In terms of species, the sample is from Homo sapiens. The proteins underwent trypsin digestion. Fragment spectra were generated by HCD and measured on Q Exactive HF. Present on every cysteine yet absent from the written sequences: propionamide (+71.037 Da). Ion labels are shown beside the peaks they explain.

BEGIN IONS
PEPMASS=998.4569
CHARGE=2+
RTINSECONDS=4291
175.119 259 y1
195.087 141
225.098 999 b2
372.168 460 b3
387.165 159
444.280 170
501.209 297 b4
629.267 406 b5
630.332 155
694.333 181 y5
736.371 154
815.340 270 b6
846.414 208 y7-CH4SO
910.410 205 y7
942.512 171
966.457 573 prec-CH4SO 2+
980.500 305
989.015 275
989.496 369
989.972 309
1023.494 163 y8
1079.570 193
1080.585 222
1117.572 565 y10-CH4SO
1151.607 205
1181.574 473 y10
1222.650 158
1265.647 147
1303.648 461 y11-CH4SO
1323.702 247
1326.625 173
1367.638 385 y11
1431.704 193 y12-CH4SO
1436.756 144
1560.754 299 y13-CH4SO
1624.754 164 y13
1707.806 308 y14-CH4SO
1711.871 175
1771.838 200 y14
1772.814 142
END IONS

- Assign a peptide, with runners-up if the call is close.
  SHFEQWGTLTDCVVM[+15.9949]R - 99%